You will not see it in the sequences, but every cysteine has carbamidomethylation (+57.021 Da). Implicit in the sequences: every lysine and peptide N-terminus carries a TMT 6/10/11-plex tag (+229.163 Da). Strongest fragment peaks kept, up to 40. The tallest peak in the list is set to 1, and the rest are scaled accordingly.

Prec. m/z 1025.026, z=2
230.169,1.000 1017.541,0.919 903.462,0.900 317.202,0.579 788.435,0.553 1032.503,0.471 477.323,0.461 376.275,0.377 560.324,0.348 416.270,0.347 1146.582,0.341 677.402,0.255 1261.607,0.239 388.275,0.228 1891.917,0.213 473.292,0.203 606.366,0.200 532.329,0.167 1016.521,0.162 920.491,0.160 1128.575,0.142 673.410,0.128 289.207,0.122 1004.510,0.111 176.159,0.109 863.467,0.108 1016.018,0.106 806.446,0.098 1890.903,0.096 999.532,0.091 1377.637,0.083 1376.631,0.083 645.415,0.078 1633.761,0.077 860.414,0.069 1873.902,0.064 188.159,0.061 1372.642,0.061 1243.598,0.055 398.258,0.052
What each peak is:
376.275	y1
477.323	y2
606.366	y3
677.402	y4
806.446	y5
863.467	y6
920.491	y7
1017.541	y8
1146.582	y9
1261.607	y10
1376.631	y11
1633.761	y14
317.202	b1
416.270	b2
473.292	b3
560.324	b4
673.410	b5
788.435	b6
903.462	b7
1032.503	b8
1243.598	b11
1372.642	b12
999.532	y8-H2O
1128.575	y9-H2O
398.258	b2-H2O
289.207	a1
388.275	a2
532.329	a4
645.415	a5
1004.510	a8
1016.018	p-H2O²⁺
230.169	cleaved tag
1016.521	p-H2O²⁺ iso1
1377.637	y11 iso1
First choice: SVGSLDDEPGGEAETK - 0.99
Mods: only the fixed ones | Monoisotopic mass: 2048.0315 Da | From protein: Elongation factor Ts, mitochondrial (TSFM, P43897) | Neutral mass: 2048.037 Da | Peptide ends: one end was not made by the enzyme

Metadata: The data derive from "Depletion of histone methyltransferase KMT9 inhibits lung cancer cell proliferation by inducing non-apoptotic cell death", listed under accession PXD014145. The sample derives from Homo sapiens. Experimental condition: strain: A549; material: cells; time: 3 days after transfection; medium: DMEM with 10% fetal calf serum; mixed conditions: siControl and siKMT9alpha knock-down, 4 replicates each. The proteins had been digested by trypsin. Note that the data were acquired on Q Exactive with HCD fragmentation.